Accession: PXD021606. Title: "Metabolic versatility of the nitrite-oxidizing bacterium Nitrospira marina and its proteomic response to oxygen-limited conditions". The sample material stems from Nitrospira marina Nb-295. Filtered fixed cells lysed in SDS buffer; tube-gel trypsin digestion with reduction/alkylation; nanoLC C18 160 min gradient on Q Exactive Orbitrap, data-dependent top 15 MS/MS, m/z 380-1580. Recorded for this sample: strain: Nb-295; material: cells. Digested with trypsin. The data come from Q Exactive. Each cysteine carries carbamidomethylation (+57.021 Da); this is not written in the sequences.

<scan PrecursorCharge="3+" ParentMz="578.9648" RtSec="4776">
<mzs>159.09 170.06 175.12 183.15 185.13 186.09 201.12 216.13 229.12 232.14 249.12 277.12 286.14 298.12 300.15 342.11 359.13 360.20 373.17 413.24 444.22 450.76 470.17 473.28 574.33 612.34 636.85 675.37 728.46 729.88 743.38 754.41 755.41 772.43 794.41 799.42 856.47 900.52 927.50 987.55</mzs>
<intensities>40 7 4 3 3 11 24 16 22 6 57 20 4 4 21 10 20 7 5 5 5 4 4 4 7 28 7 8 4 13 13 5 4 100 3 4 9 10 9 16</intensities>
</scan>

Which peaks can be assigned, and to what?
175.12 [y1 +R], 232.14 [y2 +G], 360.20 [y3 +Q], 473.28 [y4 +L], 574.33 [y5 +T], 675.37 [y6 +T], 772.43 [y7 +P], 900.52 [y8 +K], 450.76 [y8²⁺], 987.55 [y9 +S], 636.85 [y12²⁺ +GDL], 729.88 [y13²⁺ +W], 794.41 [y14²⁺ +E], 277.12 [b2 +FE], 754.41 [y7-H2O], 755.41 [y7-NH3], 249.12 [a2], 201.12 [internal-LS], 216.13 [internal-SK], 229.12 [internal-DL], 286.14 [internal-GDL], 300.15 [internal-PTT], 359.13 [internal-WGD], 373.17 [internal-GDLS], 413.24 [internal-PTTL], 159.09 [imm(W)]

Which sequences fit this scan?
FEWGDLSKPTTLQGR
Match confidence: 0.99

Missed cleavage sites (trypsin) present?
Missed sites: 0.